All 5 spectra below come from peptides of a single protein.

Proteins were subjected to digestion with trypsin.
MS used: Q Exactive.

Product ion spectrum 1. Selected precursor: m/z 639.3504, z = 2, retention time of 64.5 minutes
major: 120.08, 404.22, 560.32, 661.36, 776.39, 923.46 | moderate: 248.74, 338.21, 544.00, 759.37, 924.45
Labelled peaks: 661.36 y(6), 776.39 y(7), 923.46 y(8), 560.32 y(5), 120.08 imm. F, 404.22 y(3), 338.21 b(3)-NH3, 759.37 y(7)-NH3
First choice: QIIFDTGVTQR
Posterior probability: 90%

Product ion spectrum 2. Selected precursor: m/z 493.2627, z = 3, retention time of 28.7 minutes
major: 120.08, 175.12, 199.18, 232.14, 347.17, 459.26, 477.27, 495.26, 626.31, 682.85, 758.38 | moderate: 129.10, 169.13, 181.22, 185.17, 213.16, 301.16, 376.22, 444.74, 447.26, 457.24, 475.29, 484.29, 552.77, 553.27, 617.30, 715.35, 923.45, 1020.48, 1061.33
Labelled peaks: 495.26 y(9)++, 626.31 y(11)++, 232.14 y(2), 199.18 a(2), 682.85 y(12)++, 120.08 imm. F, 175.12 y(1), 347.17 y(3), 553.27 y(10)++ M+1, 552.77 y(10)++, 715.35 y(6)-NH3, 617.30 y(11)-H2O++, 444.74 y(8)++
First choice: IIFDTGVTQRDGR
Posterior probability: 99%

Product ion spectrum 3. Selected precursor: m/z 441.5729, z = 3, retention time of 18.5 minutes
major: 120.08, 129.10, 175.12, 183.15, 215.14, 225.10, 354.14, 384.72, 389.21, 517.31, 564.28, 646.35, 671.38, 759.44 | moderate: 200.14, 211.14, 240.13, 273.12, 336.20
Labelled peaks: 225.10 b(2), 646.35 y(5), 175.12 y(1), 354.14 b(3), 517.31 y(4), 389.21 y(3), 183.15 PL-CO internal, 564.28 b(5), 759.44 y(6), 211.14 PL internal, 273.12 y(2)-NH3
First choice: SHEPLLEKVDR
Posterior probability: 99%

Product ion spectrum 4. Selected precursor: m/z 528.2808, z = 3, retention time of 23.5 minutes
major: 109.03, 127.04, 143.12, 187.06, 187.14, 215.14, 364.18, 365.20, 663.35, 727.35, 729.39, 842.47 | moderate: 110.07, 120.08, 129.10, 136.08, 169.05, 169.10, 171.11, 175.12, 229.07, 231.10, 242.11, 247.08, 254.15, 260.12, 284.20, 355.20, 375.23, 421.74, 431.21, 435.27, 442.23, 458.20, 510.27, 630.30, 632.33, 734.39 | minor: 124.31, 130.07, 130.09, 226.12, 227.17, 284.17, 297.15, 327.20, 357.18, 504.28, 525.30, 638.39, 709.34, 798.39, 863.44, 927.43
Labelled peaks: 143.12 a(2), 727.35 y(6), 364.18 y(6)++, 663.35 y(6)-CH4SO, 171.11 b(2), 242.11 TGT-H2O internal, 260.12 TGT internal, 110.07 imm. H, 129.10 y(1)-H2O, 630.30 y(5), 734.39 y(7)-CH4SO, 254.15 b(3)-H2O, 431.21 y(3), 297.15 PAQ internal, 927.43 y(8), 863.44 y(8)-CH4SO, 638.39 b(7)-H2O, 798.39 y(7), 525.30 b(6)-H2O, 284.17 y(2), 130.09 y(1)-NH3
First choice: GLTGTLIEAPAQM(+15.99)HK
Posterior probability: 99%

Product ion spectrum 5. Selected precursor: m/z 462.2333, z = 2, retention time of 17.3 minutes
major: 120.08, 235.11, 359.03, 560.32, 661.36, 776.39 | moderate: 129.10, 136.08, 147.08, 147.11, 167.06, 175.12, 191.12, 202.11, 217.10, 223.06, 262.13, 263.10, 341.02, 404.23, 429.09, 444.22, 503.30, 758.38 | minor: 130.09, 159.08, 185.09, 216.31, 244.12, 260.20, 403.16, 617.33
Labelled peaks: 120.08 imm. F, 661.36 y(6), 560.32 y(5), 235.11 a(2), 776.39 y(7), 263.10 b(2), 404.23 y(3), 175.12 y(1), 758.38 y(7)-H2O, 503.30 y(4), 403.16 b(4)-H2O, 159.08 TG internal
First choice: FDTGVTQR
Posterior probability: 99%

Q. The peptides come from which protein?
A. Multicopper oxidase abr1 (abr1, Q4WZB4, Aspergillus fumigatus).

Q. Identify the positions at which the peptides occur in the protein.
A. SHEPLLEKVDR (336-346), QIIFDTGVTQR (347-357), IIFDTGVTQRDGR (348-360), FDTGVTQR (350-357), GLTGTLIEAPAQMHK (493-507).

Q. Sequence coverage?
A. That is 40 of 664 residues, so 6%.